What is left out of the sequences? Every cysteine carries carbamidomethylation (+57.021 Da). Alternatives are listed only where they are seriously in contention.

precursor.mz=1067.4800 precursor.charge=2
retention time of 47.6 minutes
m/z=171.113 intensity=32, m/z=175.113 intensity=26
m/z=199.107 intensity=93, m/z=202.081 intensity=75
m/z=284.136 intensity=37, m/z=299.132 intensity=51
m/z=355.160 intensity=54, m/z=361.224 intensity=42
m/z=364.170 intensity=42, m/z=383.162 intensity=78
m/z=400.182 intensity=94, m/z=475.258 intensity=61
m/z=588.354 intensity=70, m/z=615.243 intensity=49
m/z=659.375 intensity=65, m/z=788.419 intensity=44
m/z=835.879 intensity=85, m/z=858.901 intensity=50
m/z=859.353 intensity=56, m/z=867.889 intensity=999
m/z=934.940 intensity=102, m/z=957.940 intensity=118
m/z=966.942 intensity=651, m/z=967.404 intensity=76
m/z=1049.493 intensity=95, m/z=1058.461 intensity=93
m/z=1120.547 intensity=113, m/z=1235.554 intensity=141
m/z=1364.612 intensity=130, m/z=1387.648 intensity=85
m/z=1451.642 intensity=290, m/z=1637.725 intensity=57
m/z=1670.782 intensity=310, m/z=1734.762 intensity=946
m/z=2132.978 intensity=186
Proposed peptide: SNPTPWSEDAM[Oxidation]NEALNSVR
Confidence: 99%
Elemental formula: C88H136N26O34S; Mass error: +1.0 ppm; Explained intensity: 90%; Cleavages seen: 14 of 18; Source protein: Pipsqueak, isoform O (psq, A0A6M3Q7H0); Organism: Drosophila melanogaster; Precursor neutral mass: 2132.945 Da; Order not shown by the fragments: S1-N2, M11-N12, S17-R19
Labelled peaks: 867.889 = y(15)++; 1734.762 = y(15)+; 966.942 = y(17)++; 1670.782 = y(15)-CH4SO+; 1451.642 = y(13)+; 1235.554 = y(11)+; 1364.612 = y(12)+; 957.940 = y(17)-H2O++; 1120.547 = y(10)+; 934.940 = y(17)-CH4SO++; 1049.493 = y(9)+; 400.182 = b(4)+; 1058.461 = p-H2O++; 199.107 = internal-PT; 1387.648 = y(13)-CH4SO+; 383.162 = b(4)-NH3+; 202.081 = b(2)+; 588.354 = y(5)+; 659.375 = y(6)+; 475.258 = y(4)+; 1637.725 = y(14)+; 299.132 = b(3)+; 858.901 = y(15)-H2O++; 615.243 = internal-PWSED; 788.419 = y(7)+; 361.224 = y(3)+; 171.113 = internal-PT-CO

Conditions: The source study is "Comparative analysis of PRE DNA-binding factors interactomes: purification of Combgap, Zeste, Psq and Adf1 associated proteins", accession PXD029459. Sample organism: Drosophila melanogaster. The sample: strain: S2 cells; material: nuclear extract; extract: immunoprecipitation eluate. Digestion was done with trypsin. Instrument | Orbitrap Fusion Lumos.